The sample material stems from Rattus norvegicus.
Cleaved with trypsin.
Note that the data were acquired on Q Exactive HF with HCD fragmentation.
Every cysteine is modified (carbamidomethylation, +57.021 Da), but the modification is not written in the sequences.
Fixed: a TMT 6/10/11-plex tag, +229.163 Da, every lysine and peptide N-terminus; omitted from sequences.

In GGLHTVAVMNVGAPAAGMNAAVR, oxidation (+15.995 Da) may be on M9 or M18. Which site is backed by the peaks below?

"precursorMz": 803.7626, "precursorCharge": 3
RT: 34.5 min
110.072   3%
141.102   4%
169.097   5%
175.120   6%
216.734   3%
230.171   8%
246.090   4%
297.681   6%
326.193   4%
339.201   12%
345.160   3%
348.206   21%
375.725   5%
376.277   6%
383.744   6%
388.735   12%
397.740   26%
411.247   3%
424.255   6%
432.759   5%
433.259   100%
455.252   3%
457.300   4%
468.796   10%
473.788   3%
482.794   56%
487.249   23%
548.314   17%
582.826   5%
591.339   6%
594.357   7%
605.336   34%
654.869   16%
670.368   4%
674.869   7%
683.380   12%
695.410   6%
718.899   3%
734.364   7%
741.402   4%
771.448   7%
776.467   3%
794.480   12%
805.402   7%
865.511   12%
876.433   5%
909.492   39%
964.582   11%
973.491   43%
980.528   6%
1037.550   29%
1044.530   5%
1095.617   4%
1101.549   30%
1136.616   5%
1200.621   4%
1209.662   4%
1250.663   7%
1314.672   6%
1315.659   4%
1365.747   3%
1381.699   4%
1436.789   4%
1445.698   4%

b10++ at 605.336, y10 at 973.491 and y12 at 1101.549 will fit M18 but will not fit M9. The site turns out to be M18: GGLHTVAVMNVGAPAAGM(ox)NAAVR.

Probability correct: 99%
Peak identities: Imm-H at 110.07; AP-CO internal at 141.10; AP internal at 169.10; y1 at 175.12; intact tag at 230.17; MN internal at 246.09; b4++ at 297.68; b5-H2O++ at 339.20; VMN internal at 345.16; b5++ at 348.21; b6-H2O++ at 388.74; b6++ at 397.74; b7-H2O++ at 424.26; b7++ at 433.26; y10-CH4SO++ at 455.25; b3 at 457.30; b8-H2O++ at 473.79; b8++ at 482.79; y10++ at 487.25; b9++ at 548.31; b4 at 594.36; b10++ at 605.34; b11++ at 654.87; y7-CH4SO at 670.37; b12-NH3++ at 674.87; b12++ at 683.38; b5 at 695.41; b13++ at 718.90; y7 at 734.36; y8-CH4SO at 741.40; b6-H2O at 776.47; b6 at 794.48; y8 at 805.40; b7 at 865.51; y9 at 876.43; y10-CH4SO at 909.49; b8 at 964.58; y10 at 973.49; y11-CH4SO at 980.53; y12-CH4SO at 1037.55; y11 at 1044.53; b9 at 1095.62; y12 at 1101.55; y13-CH4SO at 1136.62; y13 at 1200.62; b10 at 1209.66; y14-CH4SO at 1250.66; y14 at 1314.67; b12 at 1365.75; y15-CH4SO at 1381.70; b13 at 1436.79; y15 at 1445.70